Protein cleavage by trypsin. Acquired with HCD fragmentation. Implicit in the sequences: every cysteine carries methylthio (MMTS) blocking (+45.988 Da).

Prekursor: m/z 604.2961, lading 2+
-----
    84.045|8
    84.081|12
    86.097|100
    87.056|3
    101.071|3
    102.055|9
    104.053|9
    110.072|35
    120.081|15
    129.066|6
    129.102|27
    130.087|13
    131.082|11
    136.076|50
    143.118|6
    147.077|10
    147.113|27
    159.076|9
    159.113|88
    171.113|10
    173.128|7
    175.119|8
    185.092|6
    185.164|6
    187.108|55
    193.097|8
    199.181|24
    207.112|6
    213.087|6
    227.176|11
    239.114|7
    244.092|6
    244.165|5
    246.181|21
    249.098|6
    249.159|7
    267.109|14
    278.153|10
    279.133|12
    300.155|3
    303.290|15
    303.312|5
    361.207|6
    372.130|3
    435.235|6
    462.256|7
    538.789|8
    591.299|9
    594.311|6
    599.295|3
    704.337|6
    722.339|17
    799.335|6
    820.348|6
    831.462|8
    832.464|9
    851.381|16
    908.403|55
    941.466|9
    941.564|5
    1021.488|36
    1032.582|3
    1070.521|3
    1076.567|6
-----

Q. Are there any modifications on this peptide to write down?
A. The answer is no.

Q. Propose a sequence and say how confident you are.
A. SVLGEMETDVK (confidence 99%)

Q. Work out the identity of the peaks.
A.
  147.113 y1 +K
  246.181 y2 +V
  361.207 y3 +D
  462.256 y4 +T
  591.299 y5 +E
  722.339 y6 +M
  851.381 y7 +E
  908.403 y8 +G
  1021.488 y9 +L
  187.108 b2 +SV
  129.102 y1-H2O
  130.087 y1-NH3
  159.113 a2
  143.118 int LG-CO
  171.113 int LG
  300.155 int LGE
  84.045 imm E-H2O
  84.081 imm K-NH3
  86.097 imm L/I
  102.055 imm E
  104.053 imm M

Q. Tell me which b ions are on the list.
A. b2.

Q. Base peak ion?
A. The ion observed at m/z 86.097 is imm L/I. It represents the immonium ion of leucine or isoleucine.

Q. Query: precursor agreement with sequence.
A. The m/z calculates to 604.2974, so the error is -2.1 ppm.